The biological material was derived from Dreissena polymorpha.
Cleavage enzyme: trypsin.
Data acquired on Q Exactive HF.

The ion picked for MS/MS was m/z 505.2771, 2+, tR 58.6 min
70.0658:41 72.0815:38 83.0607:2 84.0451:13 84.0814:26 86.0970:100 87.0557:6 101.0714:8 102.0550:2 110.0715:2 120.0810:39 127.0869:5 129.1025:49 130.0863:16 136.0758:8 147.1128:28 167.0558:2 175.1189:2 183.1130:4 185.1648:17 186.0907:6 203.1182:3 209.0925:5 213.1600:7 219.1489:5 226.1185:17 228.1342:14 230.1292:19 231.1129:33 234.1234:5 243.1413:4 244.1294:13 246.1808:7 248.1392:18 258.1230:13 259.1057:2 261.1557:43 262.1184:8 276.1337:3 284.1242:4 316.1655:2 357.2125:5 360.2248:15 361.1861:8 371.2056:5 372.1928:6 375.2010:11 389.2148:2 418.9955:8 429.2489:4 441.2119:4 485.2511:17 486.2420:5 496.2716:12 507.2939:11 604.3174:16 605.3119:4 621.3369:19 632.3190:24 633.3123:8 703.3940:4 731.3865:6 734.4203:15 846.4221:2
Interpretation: QFLNFVNK
P(correct): 0.99
PTMs: none | Calculated monoisotopic mass: 1008.5393 Da | Precursor mass error: +0.4 ppm | Matched intensity: 70% | Bond coverage: 6 of 7 | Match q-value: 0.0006 | From protein: Aspartyl aminopeptidase (DPMN_074403, A0A9D3YJQ0) | Location: 13-20 | Species: Dreissena polymorpha | Neutral mass: 1008.540 Da
Peak annotations:
imm. L/I 86.10
y1-H2O 129.10
y2 261.16
imm. F 120.08
imm. V 72.08
y1 147.11
imm. K-NH3 84.08
b5-H2O 632.32
y5 621.34
a2 248.14
b4-H2O 485.25
y1-NH3 130.09
y6 734.42
y3 360.22
internal LN 228.13
imm. Q-NH3 84.05
b2-H2O 258.12
y2-NH3 244.13
prec-H2O 2+ 496.27
internal FLN 375.20
y4 507.29
internal NF 262.12
internal NFV 361.19
a1 101.07
b3-NH3 372.19
b6-H2O 731.39
imm. N 87.06
b3-H2O 371.21
internal NF-CO 234.12
b2 276.13
b2-NH3 259.11
b3 389.21
b7-NH3 846.42